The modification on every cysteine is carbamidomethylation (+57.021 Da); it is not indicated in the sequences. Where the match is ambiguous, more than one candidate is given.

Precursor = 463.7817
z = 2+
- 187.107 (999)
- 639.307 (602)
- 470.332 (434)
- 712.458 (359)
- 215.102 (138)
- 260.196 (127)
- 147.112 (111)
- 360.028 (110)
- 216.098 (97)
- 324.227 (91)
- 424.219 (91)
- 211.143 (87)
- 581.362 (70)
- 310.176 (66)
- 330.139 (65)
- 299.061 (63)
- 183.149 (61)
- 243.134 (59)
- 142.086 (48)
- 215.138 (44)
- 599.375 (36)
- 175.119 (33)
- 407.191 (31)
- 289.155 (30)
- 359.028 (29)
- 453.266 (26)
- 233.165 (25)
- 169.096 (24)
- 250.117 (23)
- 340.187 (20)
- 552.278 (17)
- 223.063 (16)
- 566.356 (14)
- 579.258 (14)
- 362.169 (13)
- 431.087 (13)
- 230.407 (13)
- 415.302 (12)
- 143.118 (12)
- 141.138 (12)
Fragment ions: 147.112 (y1); 183.149 (internal-PI-CO); 187.107 (a2); 211.143 (internal-PI); 215.102 (b2); 215.138 (internal-IE-CO); 243.134 (internal-IE); 260.196 (y2); 310.176 (b3-H2O); 324.227 (internal-PIL); 340.187 (internal-IEP); 470.332 (y4); 581.362 (y5-H2O); 599.375 (y5); 712.458 (y6)
Match: DVIEPILK
Conf.: good, 95%
Mods: none | Chemical formula: C43H75N9O13 | Calculated mass: 925.5484 Da | Error: +0.4 ppm | Order taken from the database: D1-V2, P5-I6

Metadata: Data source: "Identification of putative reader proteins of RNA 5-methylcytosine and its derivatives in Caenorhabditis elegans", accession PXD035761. The sample was obtained from Caenorhabditis elegans. Recorded for this sample: material: whole worm lysate, RNA bait pulldown; time: gravid adult; medium: NGM plates with E. coli HB101. Digest: trypsin. Source instrument: Q Exactive. Fragment peaks have been charge-reduced to 1+ wherever their charge could be determined.